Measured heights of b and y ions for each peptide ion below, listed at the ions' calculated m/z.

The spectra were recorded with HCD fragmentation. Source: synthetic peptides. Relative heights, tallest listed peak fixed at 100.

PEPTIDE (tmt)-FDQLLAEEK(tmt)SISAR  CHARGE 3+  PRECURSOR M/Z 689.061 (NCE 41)
620.324, 100 "b3" | 492.266, 96 "b2" | 175.119, 62 "y1" | 733.408, 57 "b4" | 846.492, 40 "b5" |
1219.684, 31 "y9" | 666.888, 24 "y10 2+" | 787.459, 24 "y12 2+" | 377.239, 19 "b1" | 446.272, 19 "y4" |
510.306, 19 "y7 2+" | 533.304, 19 "y5" | 844.973, 19 "y13 2+" | 333.188, 17 "y3" | 1175.615, 15 "b8" |
810.456, 14 "b10 2+" | 1046.572, 14 "b7" | 917.529, 13 "b6" | 246.156, 12 "y2" | 1148.647, 12 "y8" |
445.785, 11 "y6 2+"

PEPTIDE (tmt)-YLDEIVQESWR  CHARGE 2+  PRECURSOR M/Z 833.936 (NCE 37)
621.345, 100 "b3" | 750.387, 97 "b4" | 1046.526, 94 "y8" | 863.471, 90 "b5" | 393.234, 79 "b1" |
175.119, 65 "y1" | 962.540, 56 "b6" | 448.230, 55 "y3" | 1274.638, 50 "y10" | 1161.553, 42 "y9" |
917.484, 31 "y7" | 506.318, 28 "b2" | 804.400, 26 "y6" | 1090.598, 24 "b7" | 1219.641, 20 "b8" |
705.331, 17 "y5" | 361.198, 15 "y2" | 577.273, 12 "y4" | 1306.673, 12 "b9"

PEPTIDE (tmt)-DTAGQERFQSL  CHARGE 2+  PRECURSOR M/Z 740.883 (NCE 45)
345.197, 100 "b1" | 517.282, 90 "b3" | 574.303, 71 "b4" | 702.362, 63 "b5" | 446.245, 55 "b2" |
831.405, 34 "b6" | 1136.569, 32 "y10" | 650.362, 24 "y5" | 494.261, 21 "y4" | 132.102, 18 "y1" |
219.134, 13 "y2" | 964.485, 10 "y8" | 1035.522, 9 "y9" | 779.405, 6 "y6" | 631.820, 5 "b9 2+" |
907.463, 4 "y7" | 347.193, 3 "y3" | 567.791, 3 "b8 2+"

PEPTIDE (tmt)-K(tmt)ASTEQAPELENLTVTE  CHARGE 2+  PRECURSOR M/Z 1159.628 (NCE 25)
935.520, 100 "b13 2+" | 986.044, 86 "b14 2+" | 1035.578, 59 "b15 2+" | 878.978, 46 "b12 2+" | 1086.102, 37 "b16 2+" |
821.956, 29 "b11 2+" | 1174.683, 28 "b7" | 757.435, 13 "b10 2+" | 700.893, 11 "b9 2+" | 1144.573, 11 "y10" |
1103.646, 8 "b6" | 249.108, 6 "y2" | 975.588, 5 "b5" | 449.224, 4 "y4" | 587.428, 4 "b1" |
676.351, 4 "y6" | 348.177, 2 "y3" | 562.308, 2 "y5" | 658.465, 2 "b2" | 805.394, 2 "y7" |
846.545, 2 "b4" | 1215.610, 2 "y11" | 1400.779, 2 "b9" | 1513.863, 2 "b10" | 636.372, 1 "b8 2+" |
745.497, 1 "b3" | 918.478, 1 "y8" | 1642.905, 1 "b11"

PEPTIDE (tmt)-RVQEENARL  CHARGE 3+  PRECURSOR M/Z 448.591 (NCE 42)
493.267, 100 "b6 2+" | 436.245, 64 "b5 2+" | 485.340, 44 "b2" | 473.283, 38 "y4" | 528.785, 36 "b7 2+" |
193.639, 31 "b1 2+" | 602.326, 28 "y5" | 371.724, 24 "b4 2+" | 359.240, 22 "y3" | 731.368, 19 "y6" |
307.203, 12 "b3 2+" | 132.102, 10 "y1" | 288.203, 9 "y2" | 871.484, 8 "b5" | 386.271, 7 "b1" |
859.427, 7 "y7" | 985.526, 7 "b6" | 958.495, 6 "y8" | 243.174, 3 "b2 2+" | 613.398, 2 "b3" |
742.441, 2 "b4"

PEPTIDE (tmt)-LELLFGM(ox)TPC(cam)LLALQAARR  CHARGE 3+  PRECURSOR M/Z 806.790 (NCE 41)
698.465, 100 "b4" | 585.381, 78 "b3" | 634.866, 78 "y11 2+" | 472.297, 69 "b2" | 902.555, 50 "b6" |
785.474, 49 "y7" | 175.119, 48 "y1" | 845.533, 32 "b5" | 343.254, 25 "b1" | 473.294, 16 "y4" |
601.353, 10 "y5" | 685.390, 9 "y12 2+" | 1268.726, 9 "y11" | 714.437, 8 "y6" | 898.558, 8 "y8" |
393.241, 6 "y7 2+" | 1049.590, 6 "b7" | 449.783, 4 "y8 2+" | 506.325, 4 "y9 2+" | 1150.638, 4 "b8" |
402.257, 3 "y3" | 1011.642, 3 "y9" | 1171.673, 3 "y10" | 301.180, 2 "y5 2+" | 331.220, 2 "y2"

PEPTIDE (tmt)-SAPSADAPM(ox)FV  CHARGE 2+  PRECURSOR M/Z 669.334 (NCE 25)
829.425, 100 "b7" | 509.243, 47 "y4" | 758.388, 23 "b6" | 265.155, 17 "y2" | 1073.513, 15 "b9" |
643.361, 6 "b5" | 388.239, 5 "b2" | 580.280, 3 "y5" | 412.190, 2 "y3" | 572.324, 2 "b4" |
317.202, 1 "b1"

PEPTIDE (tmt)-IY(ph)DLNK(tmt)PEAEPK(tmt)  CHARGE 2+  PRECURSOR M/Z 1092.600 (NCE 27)
473.328, 100 "y2" | 899.504, 50 "y6" | 1285.696, 37 "b6" | 1711.871, 37 "b10" | 701.311, 35 "b3" |
856.439, 16 "b10 2+" | 602.371, 13 "y3" | 673.408, 13 "y4" | 742.448, 10 "y9 2+" | 1511.791, 9 "b8" |
814.395, 8 "b4" | 1582.828, 8 "b9" | 1256.761, 7 "y7" | 928.438, 6 "b5" | 376.276, 5 "y1" |
756.399, 4 "b8 2+"

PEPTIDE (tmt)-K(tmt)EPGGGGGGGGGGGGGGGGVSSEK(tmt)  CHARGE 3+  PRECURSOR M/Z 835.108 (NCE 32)
679.382, 100 "y4" | 863.437, 55 "b19 2+" | 912.971, 54 "b20 2+" | 358.739, 53 "b2 2+" | 749.394, 43 "b15 2+" |
720.883, 39 "b14 2+" | 376.276, 36 "y1" | 777.905, 36 "b16 2+" | 806.416, 36 "b17 2+" | 592.350, 35 "y3" |
692.373, 32 "b13 2+" | 716.471, 32 "b2" | 663.862, 31 "b12 2+" | 894.427, 29 "y22 2+" | 635.351, 25 "b11 2+" |
892.494, 25 "y7" | 1006.537, 23 "y9" | 1064.525, 22 "b23 2+" | 606.841, 21 "b10 2+" | 949.515, 21 "y8" |
956.487, 20 "b21 2+" | 1063.558, 18 "y10" | 505.318, 16 "y2" | 1120.580, 16 "y11" | 587.428, 14 "b1" |
549.819, 13 "b8 2+" | 578.330, 12 "b9 2+" | 1177.601, 11 "y12" | 1155.652, 10 "b9" | 1234.623, 9 "y13" |
1787.847, 9 "y22" | 435.776, 8 "b4 2+" | 521.308, 8 "b7 2+" | 1041.609, 8 "b7" | 1212.674, 8 "b10" |
1326.717, 8 "b12" | 492.798, 7 "b6 2+" | 646.326, 7 "y14 2+" | 984.588, 7 "b6" | 1269.695, 7 "b11" |
1291.644, 7 "y14" | 464.287, 6 "b5 2+" | 674.836, 6 "y15 2+" | 703.347, 6 "y16 2+" | 927.566, 6 "b5" |
1098.631, 6 "b8" | 294.218, 5 "b1 2+" | 617.815, 5 "y13 2+" | 870.545, 5 "b4" | 1348.665, 5 "y15" |
1383.738, 5 "b13" | 1440.760, 5 "b14" | 560.793, 4 "y11 2+" | 589.304, 4 "y12 2+" | 731.858, 4 "y17 2+" |
760.369, 4 "y18 2+" | 1000.003, 4 "b22 2+" | 1405.687, 4 "y16" | 1462.708, 4 "y17" | 1497.781, 4 "b15" |
407.265, 3 "b3 2+" | 532.283, 3 "y10 2+" | 788.879, 3 "y19 2+" | 1519.730, 3 "y18" | 503.772, 2 "y9 2+" |
817.390, 2 "y20 2+" | 845.901, 2 "y21 2+" | 958.948, 2 "y23 2+" | 1690.794, 2 "y21"

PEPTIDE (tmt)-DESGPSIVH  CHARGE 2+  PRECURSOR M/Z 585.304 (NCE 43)
156.077, 100 "y1" | 802.378, 60 "b6" | 618.293, 55 "b4" | 474.240, 19 "b2" | 561.272, 19 "b3" |
345.197, 15 "b1" | 255.145, 12 "y2" | 715.346, 9 "b5" | 915.462, 8 "b7" | 1014.531, 1 "b8"

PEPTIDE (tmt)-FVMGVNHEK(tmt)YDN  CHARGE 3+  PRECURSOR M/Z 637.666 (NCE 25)
572.295, 100 "b8 2+" | 517.759, 61 "y6 2+" | 768.409, 56 "y4" | 507.773, 53 "b7 2+" | 877.480, 53 "b6" |
574.780, 39 "y7 2+" | 897.452, 36 "y5" | 664.369, 28 "b4" | 763.437, 28 "b5" | 607.348, 8 "b3" |
1034.510, 8 "y6" | 377.239, 6 "b1" | 476.307, 6 "b2" | 750.924, 6 "b9 2+" | 133.061, 3 "y1" |
411.151, 3 "y3" | 624.315, 3 "y8 2+" | 652.825, 3 "y9 2+" | 718.346, 3 "y10 2+"